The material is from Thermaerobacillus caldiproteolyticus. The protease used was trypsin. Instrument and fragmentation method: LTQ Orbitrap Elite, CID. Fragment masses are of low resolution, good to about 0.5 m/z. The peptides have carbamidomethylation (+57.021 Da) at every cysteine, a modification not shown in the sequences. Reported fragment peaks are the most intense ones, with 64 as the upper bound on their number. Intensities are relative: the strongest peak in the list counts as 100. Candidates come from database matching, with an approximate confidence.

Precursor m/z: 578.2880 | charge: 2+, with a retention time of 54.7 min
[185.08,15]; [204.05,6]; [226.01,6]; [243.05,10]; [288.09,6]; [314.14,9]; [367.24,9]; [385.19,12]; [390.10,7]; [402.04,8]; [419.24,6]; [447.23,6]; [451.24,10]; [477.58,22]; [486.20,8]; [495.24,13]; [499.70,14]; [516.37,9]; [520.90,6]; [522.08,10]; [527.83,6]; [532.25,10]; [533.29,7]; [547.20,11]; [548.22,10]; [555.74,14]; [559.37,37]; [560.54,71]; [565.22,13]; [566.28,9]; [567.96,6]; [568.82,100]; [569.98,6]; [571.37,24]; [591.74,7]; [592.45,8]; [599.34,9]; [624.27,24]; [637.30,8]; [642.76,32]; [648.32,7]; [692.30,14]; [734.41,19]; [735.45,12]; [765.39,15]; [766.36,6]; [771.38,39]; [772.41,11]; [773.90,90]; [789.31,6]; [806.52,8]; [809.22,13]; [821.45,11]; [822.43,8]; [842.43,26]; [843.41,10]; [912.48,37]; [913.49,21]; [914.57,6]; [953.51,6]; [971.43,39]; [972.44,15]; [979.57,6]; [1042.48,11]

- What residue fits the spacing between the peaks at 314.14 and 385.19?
  The spacing comes out at 71.05. That corresponds to alanine (A), residue mass 71.04.

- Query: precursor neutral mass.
  1154.561 Da, the result of (m/z minus 1.00728) times 2.

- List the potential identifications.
  IAEAFEQYGK
Estimated probability: 99%
Competing matches: none in contention

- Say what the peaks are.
  185.08: b2; 204.05: y2; 314.14: b3; 367.24: y3 or b4-H2O; 385.19: b4; 486.20: y8 2+; 495.24: y4; 532.25: b5; 568.82: precursor-H2O 2+; 624.27: y5; 771.38: y6; 772.41: y6 isotope; 789.31: b7; 842.43: y7; 843.41: y7 isotope; 953.51: y8-H2O; 971.43: y8; 972.44: y8 isotope; 1042.48: y9

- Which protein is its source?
  Flotillin (HNR31_003644, A0A7V9ZA20), residues 397 to 406.

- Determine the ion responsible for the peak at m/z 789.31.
  Peak at m/z 789.31, assigned b7: the first 7 residues (IAEAFEQ), charge 1+.